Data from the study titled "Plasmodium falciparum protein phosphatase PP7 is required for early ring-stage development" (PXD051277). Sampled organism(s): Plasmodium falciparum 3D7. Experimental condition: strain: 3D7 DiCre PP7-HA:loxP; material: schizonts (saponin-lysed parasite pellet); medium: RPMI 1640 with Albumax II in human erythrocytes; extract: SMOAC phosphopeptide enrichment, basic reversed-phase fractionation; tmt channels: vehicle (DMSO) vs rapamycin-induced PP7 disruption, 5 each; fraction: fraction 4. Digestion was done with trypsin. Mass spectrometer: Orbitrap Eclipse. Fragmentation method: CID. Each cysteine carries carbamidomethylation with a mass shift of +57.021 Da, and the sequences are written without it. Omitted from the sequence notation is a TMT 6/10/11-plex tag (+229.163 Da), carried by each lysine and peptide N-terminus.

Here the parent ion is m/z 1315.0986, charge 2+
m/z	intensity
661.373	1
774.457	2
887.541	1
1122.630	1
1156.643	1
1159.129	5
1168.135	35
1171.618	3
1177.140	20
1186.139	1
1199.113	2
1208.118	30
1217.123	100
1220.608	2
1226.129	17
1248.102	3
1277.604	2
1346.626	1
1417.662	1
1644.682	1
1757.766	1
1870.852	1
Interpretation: SFCS(+79.97)EKS(+79.97)AEILS(+79.97)ESK, 25%; else SFCS(+79.97)EKS(+79.97)AEILSES(+79.97)K, 20%; else S(+79.97)FCSEKS(+79.97)AEILS(+79.97)ESK, 20%; else S(+79.97)FCSEKS(+79.97)AEILSES(+79.97)K, 20%
The peaks do not settle the modification site.
Organism: Plasmodium falciparum
Neutral mass: 2628.183 Da
Identified fragments under the best match:
- 661.373: y4-H3PO4
- 774.457: y5-H3PO4
- 887.541: y6-H3PO4
- 1277.604: b6
- 1346.626: b7-H3PO4
- 1417.662: b8-H3PO4
- 1644.682: b9
- 1757.766: b10
- 1870.852: b11